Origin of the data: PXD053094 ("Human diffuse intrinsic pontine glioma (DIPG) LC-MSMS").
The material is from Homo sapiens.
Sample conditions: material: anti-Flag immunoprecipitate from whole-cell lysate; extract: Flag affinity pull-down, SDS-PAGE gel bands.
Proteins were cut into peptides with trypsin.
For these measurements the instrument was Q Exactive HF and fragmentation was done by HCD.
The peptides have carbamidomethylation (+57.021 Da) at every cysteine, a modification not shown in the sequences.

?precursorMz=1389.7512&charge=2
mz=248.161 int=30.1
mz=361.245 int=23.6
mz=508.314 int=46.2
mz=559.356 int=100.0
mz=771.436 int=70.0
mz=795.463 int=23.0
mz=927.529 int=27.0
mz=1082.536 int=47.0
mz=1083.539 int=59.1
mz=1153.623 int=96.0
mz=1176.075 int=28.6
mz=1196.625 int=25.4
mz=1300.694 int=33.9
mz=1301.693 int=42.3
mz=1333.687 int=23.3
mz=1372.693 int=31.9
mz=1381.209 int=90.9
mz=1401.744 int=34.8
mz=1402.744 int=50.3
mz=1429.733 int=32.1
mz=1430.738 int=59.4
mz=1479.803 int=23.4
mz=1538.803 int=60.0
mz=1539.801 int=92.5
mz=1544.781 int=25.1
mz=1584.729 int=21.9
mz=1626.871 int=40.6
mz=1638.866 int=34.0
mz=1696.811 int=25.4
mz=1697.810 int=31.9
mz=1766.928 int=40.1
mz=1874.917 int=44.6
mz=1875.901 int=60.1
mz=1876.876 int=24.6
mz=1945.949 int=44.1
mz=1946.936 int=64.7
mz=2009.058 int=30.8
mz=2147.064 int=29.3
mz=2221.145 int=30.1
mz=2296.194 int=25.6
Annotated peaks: 559.356 y5; 771.436 y7; 927.529 y9; 1153.623 y11; 1300.694 y12; 1301.693 y12 iso1; 1401.744 y13; 1402.744 y13 iso1; 1538.803 y14; 1539.801 y14 iso1
Suggested sequence: LVTAVSNNTIQVHTFPEGVPDGILTR
ID confidence: very likely
PTMs: none
Molecular formula: C123H200N34O39
Precursor mass error: +6.0 ppm
Bond coverage: 7 of 25
Protein match: WD repeat and HMG-box DNA-binding protein 1 (WDHD1, O75717)
Taxon: Homo sapiens
Stretches of unproven order: L1-V12, P16-E17, G18-V19, P20-D21, G22-R26